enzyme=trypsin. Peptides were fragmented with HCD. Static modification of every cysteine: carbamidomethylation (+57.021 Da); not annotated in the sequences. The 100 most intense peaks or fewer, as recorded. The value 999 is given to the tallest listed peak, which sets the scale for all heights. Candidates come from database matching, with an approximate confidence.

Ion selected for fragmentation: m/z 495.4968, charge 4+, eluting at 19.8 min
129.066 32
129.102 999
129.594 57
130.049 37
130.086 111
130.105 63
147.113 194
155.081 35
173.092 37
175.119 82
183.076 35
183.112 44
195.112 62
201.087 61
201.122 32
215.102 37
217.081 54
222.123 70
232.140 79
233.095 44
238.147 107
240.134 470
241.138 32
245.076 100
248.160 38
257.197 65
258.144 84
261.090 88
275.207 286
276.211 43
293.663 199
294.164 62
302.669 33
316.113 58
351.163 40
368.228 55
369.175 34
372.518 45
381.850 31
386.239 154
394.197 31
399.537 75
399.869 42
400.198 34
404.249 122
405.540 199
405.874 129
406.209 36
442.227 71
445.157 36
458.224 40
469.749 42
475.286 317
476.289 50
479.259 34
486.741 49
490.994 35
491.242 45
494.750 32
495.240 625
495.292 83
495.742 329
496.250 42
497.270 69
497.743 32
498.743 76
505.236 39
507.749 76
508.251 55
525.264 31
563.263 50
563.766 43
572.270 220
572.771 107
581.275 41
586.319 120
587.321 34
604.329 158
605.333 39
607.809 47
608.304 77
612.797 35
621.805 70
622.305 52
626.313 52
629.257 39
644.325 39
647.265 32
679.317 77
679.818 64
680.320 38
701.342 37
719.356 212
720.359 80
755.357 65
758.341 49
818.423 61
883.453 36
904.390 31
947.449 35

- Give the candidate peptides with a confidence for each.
  EKKEEEKMEVDEAEKK
Certainty: firm, 99%

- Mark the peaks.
  - 147.113: y1 +K
- 275.207: y2 +K
- 404.249: y3 +E
- 475.286: y4 +A
- 238.147: y4^2
- 604.329: y5 +E
- 302.669: y5^2
- 719.356: y6 +D
- 818.423: y7 +V
- 258.144: b2 +EK
- 386.239: b3 +K
- 644.325: b5 +EE
- 581.275: b9^2
- 129.102: y1-18
- 130.086: y1-17
- 257.197: y2-18
- 129.594: y2-17^2
- 586.319: y5-18
- 293.663: y5-18^2
- 701.342: y6-18
- 240.134: b2-18
- 368.228: b3-18
- 497.270: b4-18
- 626.313: b5-18
- 755.357: b6-18
- 883.453: b7-18
- 442.227: b7-18^2
- 507.749: b8-18^2
- 572.270: b9-18^2
- 621.805: b10-18^2
- 679.317: b11-18^2
- 490.994: precursor-18^4
- 491.242: precursor-17^4
- 173.092: internal EA-28
- 183.076: internal EA-18
- 201.087: internal EA
- 215.102: internal VD
- 217.081: internal DE-28
- 233.095: internal ME-28
- 245.076: internal DE
- 261.090: internal ME
- 316.113: internal DEA
- 445.157: internal DEAE
- 458.224: internal EAEK
- 241.138: b2-18 iso1
- 276.211: y2 iso1
- 294.164: y5-18^2 iso1
- 476.289: y4 iso1
- 508.251: b8-18^2 iso1
- 572.771: b9-18^2 iso1
- 587.321: y5-18 iso1
- 605.333: y5 iso1
- 622.305: b10-18^2 iso1
- 679.818: b11-18^2 iso1
- 680.320: b11-18^2 iso2
- 720.359: y6 iso1

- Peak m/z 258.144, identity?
  The ion at m/z 258.144 is b2, corresponding to the first 2 residues (EK), charge 1+.